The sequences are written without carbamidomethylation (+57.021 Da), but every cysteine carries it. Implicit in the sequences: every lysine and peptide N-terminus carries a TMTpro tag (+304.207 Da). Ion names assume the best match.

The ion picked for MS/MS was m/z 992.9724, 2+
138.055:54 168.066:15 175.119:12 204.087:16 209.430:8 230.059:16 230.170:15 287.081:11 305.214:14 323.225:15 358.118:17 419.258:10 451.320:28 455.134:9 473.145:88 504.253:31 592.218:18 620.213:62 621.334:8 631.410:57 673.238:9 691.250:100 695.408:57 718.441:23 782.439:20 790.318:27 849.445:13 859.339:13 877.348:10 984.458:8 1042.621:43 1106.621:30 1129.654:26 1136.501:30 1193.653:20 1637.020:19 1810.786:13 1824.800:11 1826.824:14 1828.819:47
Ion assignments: 175.119 is y1+; 305.214 is whole tag; 419.258 is b1+; 504.253 is y4+; 621.334 is b3+; 849.445 is b5+; 984.458 is parent-NH3++; 1136.501 is y10+
ID: NMALDMGSEIDSQNR (prob. 90%)
Mods: only the fixed ones | Chemical formula: C73[13C]7H134N22[15N]2O30S2 | Precursor error: -0.6 ppm | Bond coverage: 5 of 14 | From protein: Synaptosomal-associated protein (SNAP23, A0A9F2WCM7) | Protein positions: 169-183 | Protein's organism: Python bivittatus | Measured neutral mass: 1983.930 Da | Order not shown by the fragments: M2-A3, L4-D5, M6-D11, S12-N14

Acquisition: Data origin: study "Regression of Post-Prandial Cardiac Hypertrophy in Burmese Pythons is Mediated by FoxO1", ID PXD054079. Sample from Python bivittatus. Sample details: material: heart ventricle tissue; mixed: pooled feeding timepoints (TMT multiplex). Cleaved with trypsin. The measurements were made on Q Exactive HF-X. Charge deconvolution was applied to those fragments whose charge was readable.